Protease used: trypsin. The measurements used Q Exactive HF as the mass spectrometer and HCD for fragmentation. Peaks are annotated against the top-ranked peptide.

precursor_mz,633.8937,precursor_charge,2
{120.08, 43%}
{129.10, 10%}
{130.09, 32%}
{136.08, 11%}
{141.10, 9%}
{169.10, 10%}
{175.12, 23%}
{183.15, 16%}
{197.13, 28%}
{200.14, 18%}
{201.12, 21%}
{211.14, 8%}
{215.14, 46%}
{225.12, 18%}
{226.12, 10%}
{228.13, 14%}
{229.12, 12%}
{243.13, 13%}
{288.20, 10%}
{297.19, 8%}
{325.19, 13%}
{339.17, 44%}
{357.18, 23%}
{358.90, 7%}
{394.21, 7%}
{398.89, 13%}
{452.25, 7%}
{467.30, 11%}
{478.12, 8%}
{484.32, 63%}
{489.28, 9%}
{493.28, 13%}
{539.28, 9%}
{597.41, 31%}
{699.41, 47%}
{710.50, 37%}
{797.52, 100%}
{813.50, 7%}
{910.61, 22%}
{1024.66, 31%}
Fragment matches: 175.12: y1, 183.15: int. IP-CO, 197.13: int. PV, 200.14: int. IN-CO, 201.12: int. LS, 211.14: int. IP, 215.14: a2, 225.12: b2-H2O, 228.13: int. IN, 243.13: b2, 288.20: y2, 339.17: b3-H2O, 357.18: b3, 452.25: b4-H2O, 467.30: y4-NH3, 484.32: y4, 539.28: b5-H2O, 597.41: y5, 797.52: y7, 910.61: y8, 1024.66: y9
Top hit: EINLSLIPVIR
Reliability: high
Runners-up: none
PTMs: none
Molecular formula: C58H103N15O16
Theoretical neutral mass: 1265.7707 Da
Precursor mass error: +1.7 ppm
Matched intensity: 64%
Cleavages seen: 7 of 10
Residues the ladder does not order: E1-I2, S5-L6, P8-V9